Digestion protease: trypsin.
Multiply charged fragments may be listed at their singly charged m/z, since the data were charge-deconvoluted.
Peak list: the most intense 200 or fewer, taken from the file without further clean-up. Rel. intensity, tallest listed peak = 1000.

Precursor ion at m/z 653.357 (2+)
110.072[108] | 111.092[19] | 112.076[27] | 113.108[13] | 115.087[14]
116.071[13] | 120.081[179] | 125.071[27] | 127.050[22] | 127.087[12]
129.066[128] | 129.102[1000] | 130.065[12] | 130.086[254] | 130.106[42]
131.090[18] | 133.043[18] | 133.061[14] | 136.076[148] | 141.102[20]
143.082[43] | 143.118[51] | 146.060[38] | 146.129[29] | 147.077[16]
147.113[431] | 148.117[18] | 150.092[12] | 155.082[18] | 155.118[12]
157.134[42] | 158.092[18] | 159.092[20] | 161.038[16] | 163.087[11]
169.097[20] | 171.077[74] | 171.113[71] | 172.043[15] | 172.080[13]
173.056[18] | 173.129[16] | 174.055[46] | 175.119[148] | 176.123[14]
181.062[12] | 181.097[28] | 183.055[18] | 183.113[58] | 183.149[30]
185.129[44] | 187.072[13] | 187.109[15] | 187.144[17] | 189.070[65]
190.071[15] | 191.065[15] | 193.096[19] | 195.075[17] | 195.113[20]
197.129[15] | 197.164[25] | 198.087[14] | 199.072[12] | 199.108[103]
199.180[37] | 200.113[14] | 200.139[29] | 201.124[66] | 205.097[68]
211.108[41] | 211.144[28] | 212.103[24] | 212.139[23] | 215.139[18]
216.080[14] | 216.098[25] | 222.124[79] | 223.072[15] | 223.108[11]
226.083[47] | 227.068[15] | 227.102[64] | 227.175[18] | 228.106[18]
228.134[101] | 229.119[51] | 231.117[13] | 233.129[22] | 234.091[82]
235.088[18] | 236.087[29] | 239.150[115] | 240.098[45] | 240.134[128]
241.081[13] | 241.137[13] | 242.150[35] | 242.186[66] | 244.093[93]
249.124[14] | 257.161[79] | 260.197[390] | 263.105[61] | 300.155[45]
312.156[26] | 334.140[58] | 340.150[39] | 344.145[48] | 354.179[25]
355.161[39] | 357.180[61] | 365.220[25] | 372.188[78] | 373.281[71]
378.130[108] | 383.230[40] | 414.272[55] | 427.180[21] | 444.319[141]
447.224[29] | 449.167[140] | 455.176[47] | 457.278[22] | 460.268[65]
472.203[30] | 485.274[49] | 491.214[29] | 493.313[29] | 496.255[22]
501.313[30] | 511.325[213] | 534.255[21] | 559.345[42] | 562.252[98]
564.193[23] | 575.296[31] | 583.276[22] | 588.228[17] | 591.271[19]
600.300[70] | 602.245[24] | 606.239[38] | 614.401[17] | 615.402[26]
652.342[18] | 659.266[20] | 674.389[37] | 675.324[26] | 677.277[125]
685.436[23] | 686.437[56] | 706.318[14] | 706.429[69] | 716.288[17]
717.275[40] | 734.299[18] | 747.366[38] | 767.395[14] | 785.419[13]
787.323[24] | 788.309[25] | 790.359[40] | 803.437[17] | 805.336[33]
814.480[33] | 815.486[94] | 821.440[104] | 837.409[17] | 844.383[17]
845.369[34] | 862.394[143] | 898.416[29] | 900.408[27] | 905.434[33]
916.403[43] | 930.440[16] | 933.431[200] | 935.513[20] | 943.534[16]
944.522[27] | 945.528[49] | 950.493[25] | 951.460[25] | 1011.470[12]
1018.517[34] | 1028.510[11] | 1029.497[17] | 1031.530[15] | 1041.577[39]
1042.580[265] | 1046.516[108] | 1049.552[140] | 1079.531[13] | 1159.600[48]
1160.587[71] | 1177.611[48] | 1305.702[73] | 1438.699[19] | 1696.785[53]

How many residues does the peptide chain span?
It has 11 residues.

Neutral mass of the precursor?
1304.699 Da; that is (m/z − 1.00728) times 2.

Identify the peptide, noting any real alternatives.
{"KQDIDFDAILK": 0.99}

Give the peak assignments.
| m/z | ion |
|---|---|
| 129.102 | y1-H2O |
| 147.113 | y1 |
| 260.197 | y2 |
| 130.086 | y1-NH3 |
| 933.431 | b8 |
| 120.081 | Imm-F |
| 862.394 | b7 |
| 444.319 | y4 |
| 449.167 | internal-DFDA |
| 1049.552 | y9 |
| 240.134 | b2-NH3 |
| 239.150 | b2-H2O |
| 1046.516 | b9 |
| 378.130 | internal-DFD |
| 821.440 | y7 |
| 257.161 | b2 |
| 372.188 | b3 |
| 1305.702 | prec |
| 1160.587 | y10-NH3 |
| 373.281 | y3 |
| 600.300 | b5 |
| 242.186 | y2-H2O |
| 357.180 | internal-QDI |
| 334.140 | internal-FDA |
| 485.274 | b4 |
| 1177.611 | y10 |
| 344.145 | internal-DID |
| 1159.600 | b10 |
| 300.155 | internal-DAI |
| 916.403 | b8-NH3 |
| 130.106 | y1-H2O 13C |
| 559.345 | y5 |
| 355.161 | b3-NH3 |
| 747.366 | b6 |
| 1018.517 | a9 |
| 845.369 | b7-NH3 |
| 905.434 | a8 |
| 472.203 | internal-QDID |
| 491.214 | internal-DIDF |
| 447.224 | internal-FDAI |
| 354.179 | b3-H2O |
| 457.278 | a4 |
| 583.276 | b5-NH3 |
| 148.117 | y1 13C |
| 131.090 | y1-NH3 13C |
| 844.383 | b7-H2O |
| 803.437 | y7-H2O |
| 1029.497 | b9-NH3 |
| 241.137 | b2-NH3 13C |
| 1028.510 | b9-H2O |